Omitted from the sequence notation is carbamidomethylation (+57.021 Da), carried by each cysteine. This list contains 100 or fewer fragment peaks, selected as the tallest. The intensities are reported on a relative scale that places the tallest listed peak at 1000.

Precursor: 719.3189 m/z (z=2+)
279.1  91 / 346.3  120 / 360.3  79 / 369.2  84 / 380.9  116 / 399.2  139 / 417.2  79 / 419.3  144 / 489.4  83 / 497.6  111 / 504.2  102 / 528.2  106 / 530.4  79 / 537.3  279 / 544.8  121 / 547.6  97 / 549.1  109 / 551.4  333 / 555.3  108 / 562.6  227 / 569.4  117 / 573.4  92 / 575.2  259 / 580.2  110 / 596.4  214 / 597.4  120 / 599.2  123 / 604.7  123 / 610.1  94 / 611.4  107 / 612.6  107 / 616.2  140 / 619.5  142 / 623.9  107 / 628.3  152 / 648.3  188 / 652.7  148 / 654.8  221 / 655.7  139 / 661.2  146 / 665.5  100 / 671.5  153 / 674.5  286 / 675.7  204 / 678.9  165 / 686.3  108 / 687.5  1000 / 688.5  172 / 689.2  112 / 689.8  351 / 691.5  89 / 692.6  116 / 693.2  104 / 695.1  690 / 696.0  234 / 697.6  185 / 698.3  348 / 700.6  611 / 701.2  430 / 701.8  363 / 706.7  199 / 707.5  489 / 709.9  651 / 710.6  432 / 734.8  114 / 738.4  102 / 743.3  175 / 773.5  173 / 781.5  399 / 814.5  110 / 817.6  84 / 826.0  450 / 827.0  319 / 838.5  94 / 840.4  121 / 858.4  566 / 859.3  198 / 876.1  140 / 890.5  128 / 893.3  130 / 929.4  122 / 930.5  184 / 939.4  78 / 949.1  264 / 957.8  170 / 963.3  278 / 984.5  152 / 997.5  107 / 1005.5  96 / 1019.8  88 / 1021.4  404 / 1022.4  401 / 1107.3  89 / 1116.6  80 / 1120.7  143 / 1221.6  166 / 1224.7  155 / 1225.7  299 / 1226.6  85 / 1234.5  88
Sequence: TDTVYYGEYGNR
Estimated probability: 85%
Elemental formula: C63H88N16O23
Error: +1.7 ppm
Explained intensity: 19%
Bonds covered: 6 of 11
Precursor neutral mass: 1436.623 Da
Stretches of unproven order: T1-D2, T3-V4, G7-E8, G10-R12
Peak identities: y(3) at 346.3, y(6) at 695.1, y(7) at 858.4, y(8) at 1021.4, y(10) at 1221.6, y(10)(2+) at 611.4, b(4) at 417.2, b(5) at 580.2, b(6) at 743.3, b(8) at 929.4, b(4)-H2O at 399.2, prec-H2O(2+) at 709.9, y(6) isotope at 696.0, y(7) isotope at 859.3

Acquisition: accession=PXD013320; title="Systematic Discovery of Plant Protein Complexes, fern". The sample is from Ceratopteris richardii. The sample: run type: fraction series; material: frond extract; extract: native extract, size exclusion chromatography. Protein cleavage by trypsin. The mass spectrometer was Orbitrap Fusion. Fragment tolerance: 0.5 m/z.